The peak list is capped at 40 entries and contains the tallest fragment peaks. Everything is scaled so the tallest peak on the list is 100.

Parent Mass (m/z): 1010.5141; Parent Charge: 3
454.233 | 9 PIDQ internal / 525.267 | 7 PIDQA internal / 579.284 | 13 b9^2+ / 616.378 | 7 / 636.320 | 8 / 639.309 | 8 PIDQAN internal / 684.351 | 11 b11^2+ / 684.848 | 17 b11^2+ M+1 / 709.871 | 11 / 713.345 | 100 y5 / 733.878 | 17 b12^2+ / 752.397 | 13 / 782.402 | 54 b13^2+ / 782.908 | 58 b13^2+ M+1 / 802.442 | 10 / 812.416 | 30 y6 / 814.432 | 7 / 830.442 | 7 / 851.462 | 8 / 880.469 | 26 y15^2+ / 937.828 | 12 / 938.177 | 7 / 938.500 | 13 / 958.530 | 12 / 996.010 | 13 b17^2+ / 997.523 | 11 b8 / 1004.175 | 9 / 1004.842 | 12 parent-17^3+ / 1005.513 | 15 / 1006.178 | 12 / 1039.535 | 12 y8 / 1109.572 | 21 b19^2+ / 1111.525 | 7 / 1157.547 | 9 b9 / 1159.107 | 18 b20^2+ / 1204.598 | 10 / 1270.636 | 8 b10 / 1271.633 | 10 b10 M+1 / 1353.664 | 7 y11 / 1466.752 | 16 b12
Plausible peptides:
1. LLPHMYIEC(+57.02)IPVPIDQANLVPMYFR: 90%
Elemental formula: C141H217N33O35S3
Theoretical neutral mass: 3028.5377 Da
Precursor error: -5.7 ppm

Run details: The sample was prepared from Adineta vaga. Experimental condition: material: whole animal soluble protein extract. The proteins underwent trypsin digestion. The mass spectrometer used for acquisition was timsTOF Pro.